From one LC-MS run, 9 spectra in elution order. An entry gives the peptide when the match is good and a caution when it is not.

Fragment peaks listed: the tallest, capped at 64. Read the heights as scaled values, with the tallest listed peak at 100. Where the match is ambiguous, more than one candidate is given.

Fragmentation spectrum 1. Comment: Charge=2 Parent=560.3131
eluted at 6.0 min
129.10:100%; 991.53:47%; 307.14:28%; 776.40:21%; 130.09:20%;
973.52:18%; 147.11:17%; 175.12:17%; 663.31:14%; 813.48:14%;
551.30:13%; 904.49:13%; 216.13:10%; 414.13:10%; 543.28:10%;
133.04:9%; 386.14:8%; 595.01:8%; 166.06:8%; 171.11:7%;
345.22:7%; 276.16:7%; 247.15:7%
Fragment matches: 147.11 y(1)+ +K; 307.14 y(2)+ +C[+57.0215]; 663.31 y(5)+ +ENL; 776.40 y(6)+ +L; 904.49 y(7)+ +K; 991.53 y(8)+ +S; 216.13 b(2)+ +KS; 813.48 b(7)+; 973.52 b(8)+ +C[+57.0215]; 129.10 y(1)-H2O+; 130.09 y(1)-NH3+; 551.30 prec-H2O++; 133.04 immonium C(cam)
What it could be:
1. KSKLENLC[+57.0215]K, 98%

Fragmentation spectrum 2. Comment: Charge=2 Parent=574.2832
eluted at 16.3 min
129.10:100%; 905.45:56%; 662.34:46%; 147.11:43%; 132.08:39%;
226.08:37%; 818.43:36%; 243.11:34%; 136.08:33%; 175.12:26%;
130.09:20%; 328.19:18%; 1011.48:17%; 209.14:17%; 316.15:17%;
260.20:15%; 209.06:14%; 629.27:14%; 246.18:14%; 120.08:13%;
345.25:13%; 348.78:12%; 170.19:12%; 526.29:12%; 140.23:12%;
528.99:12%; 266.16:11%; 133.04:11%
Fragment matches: 147.11 y(1)+ +K; 260.20 y(2)+ +L; 662.34 y(6)+; 818.43 y(8)+ +GV; 905.45 y(9)+ +S; 243.11 b(2)+ +NQ; 129.10 y(1)-H2O+; 130.09 y(1)-NH3+; 226.08 b(2)-NH3+
What it could be:
1. NQSGVSEDALK, 95%

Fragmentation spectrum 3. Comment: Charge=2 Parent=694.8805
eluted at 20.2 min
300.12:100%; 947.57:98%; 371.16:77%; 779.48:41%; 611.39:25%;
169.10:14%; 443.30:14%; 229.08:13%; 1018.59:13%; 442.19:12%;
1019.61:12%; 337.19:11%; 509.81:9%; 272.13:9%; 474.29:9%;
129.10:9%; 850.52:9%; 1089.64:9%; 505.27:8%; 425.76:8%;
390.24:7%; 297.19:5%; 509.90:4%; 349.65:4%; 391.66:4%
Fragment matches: no ion series assigned
What it could be: no confident match

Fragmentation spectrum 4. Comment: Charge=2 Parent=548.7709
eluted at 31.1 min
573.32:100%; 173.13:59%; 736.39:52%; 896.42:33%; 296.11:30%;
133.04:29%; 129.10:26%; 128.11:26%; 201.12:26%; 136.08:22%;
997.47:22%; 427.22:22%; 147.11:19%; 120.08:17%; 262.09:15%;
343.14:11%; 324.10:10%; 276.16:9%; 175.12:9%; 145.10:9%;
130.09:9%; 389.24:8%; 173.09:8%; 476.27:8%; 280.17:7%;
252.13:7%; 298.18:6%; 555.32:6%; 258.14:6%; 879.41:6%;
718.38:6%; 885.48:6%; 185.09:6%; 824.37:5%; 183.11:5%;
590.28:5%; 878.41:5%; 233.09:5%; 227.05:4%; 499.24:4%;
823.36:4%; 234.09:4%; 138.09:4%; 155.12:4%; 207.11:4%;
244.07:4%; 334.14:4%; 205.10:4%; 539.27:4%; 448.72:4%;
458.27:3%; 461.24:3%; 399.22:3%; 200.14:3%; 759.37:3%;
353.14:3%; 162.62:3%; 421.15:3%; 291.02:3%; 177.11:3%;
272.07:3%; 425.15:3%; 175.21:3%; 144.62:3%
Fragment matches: no ion series assigned
What it could be: not identified

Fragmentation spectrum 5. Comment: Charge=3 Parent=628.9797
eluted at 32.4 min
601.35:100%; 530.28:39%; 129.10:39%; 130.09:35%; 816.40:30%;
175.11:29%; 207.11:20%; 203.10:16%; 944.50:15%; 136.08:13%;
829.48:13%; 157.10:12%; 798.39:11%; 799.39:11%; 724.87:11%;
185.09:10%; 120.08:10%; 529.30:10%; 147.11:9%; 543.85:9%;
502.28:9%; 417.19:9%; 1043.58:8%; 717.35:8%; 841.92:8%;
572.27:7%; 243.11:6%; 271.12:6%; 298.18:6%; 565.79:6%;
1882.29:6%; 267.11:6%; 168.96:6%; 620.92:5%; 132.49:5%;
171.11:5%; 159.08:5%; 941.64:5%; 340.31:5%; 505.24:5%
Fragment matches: no ion series assigned
What it could be: none found

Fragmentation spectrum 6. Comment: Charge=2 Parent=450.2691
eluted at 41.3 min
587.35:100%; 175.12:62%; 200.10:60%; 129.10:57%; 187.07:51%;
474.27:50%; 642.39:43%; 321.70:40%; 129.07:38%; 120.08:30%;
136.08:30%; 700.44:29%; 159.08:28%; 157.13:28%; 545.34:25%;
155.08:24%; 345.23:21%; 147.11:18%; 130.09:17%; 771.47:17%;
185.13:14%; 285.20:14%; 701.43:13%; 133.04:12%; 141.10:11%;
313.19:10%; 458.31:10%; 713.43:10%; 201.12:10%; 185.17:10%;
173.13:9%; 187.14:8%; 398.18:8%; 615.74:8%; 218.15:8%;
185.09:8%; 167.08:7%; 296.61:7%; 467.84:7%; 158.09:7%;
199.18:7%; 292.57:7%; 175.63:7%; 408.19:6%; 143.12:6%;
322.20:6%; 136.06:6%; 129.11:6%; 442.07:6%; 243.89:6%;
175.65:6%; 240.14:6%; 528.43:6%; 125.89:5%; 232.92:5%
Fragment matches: 175.12 y(1)+ +R; 345.23 y(3)+ +VA; 474.27 y(4)+ +E; 587.35 y(5)+ +L; 700.44 y(6)+ +I; 771.47 y(7)+ +A; 129.07 b(2)+ +GA; 200.10 b(3)+ +A; 313.19 b(4)+ +I; 158.09 y(1)-NH3+; 285.20 a(4)+; 129.11 immonium R
What it could be:
1. GAAILEVAR, 95%

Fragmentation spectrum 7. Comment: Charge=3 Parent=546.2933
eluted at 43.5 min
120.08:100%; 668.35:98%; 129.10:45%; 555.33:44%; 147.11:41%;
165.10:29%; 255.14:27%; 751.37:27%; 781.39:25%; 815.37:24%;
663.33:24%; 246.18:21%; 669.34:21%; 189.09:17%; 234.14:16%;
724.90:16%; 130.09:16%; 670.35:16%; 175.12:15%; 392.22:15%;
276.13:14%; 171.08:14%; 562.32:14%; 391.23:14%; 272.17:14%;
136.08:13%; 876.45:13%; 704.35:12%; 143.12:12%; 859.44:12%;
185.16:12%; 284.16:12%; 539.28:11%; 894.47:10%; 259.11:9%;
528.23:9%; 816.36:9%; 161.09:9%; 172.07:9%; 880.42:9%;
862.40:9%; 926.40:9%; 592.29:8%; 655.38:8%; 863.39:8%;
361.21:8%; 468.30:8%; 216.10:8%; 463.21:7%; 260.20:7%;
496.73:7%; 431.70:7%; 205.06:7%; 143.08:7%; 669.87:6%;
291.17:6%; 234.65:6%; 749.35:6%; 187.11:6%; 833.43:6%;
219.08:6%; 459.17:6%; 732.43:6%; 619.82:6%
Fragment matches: no ion series assigned
What it could be: no reliable match
Seems to contain ions of: KADIGVAM[+15.9949]GIAGSDVSK/3 at m/z 545.62, with 147.11 y(1)+; 234.14 y(2)+; 592.29 y(6)+; 655.38 b(7)+; 663.33 y(7)+; 833.43 y(9)+; 859.44 b(9)+

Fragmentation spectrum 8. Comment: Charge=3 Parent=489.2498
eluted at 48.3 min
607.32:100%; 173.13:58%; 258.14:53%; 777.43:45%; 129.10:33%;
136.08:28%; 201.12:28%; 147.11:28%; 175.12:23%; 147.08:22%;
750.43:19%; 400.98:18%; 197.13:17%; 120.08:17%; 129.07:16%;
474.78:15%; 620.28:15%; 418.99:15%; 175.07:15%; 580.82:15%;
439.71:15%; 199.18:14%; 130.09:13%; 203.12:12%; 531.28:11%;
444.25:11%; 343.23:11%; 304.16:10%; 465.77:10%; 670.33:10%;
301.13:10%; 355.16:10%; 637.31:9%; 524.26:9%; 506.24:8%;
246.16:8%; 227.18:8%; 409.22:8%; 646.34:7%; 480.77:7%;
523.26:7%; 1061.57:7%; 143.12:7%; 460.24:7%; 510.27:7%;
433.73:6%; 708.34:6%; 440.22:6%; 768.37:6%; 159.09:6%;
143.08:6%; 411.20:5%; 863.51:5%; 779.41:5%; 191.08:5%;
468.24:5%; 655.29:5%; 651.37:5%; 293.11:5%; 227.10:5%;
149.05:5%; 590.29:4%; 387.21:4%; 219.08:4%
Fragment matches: 147.11 y(1)+ +K; 651.37 y(5)+; 444.25 y(7)++ +HV; 1061.57 y(9)+ +SS; 531.28 y(9)++; 580.82 y(10)++ +V; 460.24 y(12)+++ +AM[+15.9949]; 129.10 y(1)-H2O+; 130.09 y(1)-NH3+; 136.08 immonium Y
What it could be:
1. SAM[+15.9949]VSSHVYELVK, 90%

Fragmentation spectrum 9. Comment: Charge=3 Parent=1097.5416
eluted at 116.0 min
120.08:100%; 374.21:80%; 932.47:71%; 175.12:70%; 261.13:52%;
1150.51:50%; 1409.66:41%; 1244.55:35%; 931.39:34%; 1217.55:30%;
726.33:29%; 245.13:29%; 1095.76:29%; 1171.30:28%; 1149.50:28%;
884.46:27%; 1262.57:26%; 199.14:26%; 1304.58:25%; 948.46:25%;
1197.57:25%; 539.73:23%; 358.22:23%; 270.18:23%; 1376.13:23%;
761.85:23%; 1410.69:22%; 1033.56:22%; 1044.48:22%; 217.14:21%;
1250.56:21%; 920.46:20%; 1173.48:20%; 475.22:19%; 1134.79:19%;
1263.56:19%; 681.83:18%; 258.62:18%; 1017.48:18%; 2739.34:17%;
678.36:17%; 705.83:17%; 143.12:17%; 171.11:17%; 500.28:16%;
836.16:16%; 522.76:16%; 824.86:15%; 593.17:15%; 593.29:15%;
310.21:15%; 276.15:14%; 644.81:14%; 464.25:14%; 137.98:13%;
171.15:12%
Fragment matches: no ion series assigned
What it could be: no confident match

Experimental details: Protease used: trypsin. MS/MS acquired on Q Exactive HF.